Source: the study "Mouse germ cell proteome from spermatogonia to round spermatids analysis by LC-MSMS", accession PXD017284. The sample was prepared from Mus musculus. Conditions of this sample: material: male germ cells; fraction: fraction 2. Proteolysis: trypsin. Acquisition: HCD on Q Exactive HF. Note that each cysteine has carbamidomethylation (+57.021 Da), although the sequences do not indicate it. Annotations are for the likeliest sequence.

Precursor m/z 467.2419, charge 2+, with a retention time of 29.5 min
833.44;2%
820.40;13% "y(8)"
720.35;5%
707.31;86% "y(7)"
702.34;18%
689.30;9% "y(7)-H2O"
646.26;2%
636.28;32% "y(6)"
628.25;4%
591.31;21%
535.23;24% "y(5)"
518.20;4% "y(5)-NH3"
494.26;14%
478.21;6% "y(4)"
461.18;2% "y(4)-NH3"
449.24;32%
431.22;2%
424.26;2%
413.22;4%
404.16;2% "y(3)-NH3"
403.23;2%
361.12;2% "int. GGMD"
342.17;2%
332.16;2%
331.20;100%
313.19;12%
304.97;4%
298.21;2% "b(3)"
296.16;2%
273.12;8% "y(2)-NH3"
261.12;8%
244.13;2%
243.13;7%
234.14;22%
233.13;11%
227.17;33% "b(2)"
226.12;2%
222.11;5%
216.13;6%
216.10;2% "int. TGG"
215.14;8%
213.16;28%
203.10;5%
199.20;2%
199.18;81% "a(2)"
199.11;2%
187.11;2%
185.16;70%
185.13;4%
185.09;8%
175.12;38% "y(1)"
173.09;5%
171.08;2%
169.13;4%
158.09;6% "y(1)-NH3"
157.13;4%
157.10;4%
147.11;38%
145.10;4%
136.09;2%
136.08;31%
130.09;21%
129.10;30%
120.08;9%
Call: LLATGGMDR (confidence 99%)
Mods: none | Bond coverage: 6 of 8 | Species: Mus musculus